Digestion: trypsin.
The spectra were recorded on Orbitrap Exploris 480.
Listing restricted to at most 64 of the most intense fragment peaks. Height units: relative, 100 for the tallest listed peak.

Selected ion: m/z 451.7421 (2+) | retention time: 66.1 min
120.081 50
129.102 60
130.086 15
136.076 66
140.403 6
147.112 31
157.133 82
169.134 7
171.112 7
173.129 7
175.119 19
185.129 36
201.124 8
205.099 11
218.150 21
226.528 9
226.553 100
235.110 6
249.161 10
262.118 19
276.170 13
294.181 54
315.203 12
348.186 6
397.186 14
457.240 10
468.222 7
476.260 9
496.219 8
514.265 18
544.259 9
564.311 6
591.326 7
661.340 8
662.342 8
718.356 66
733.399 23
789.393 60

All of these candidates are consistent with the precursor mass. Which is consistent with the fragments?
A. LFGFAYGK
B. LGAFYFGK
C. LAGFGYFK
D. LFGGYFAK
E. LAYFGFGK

C.

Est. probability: 0.99
Explained peaks: 120.08 imm(F), 129.10 y1-H2O, 130.09 y1-NH3, 136.08 imm(Y), 147.11 y1, 157.13 a2, 185.13 b2, 205.10 internal GF, 262.12 internal GFG, 276.17 y2-H2O, 294.18 y2, 457.24 y3, 514.27 y4, 661.34 y5, 718.36 y6, 789.39 y7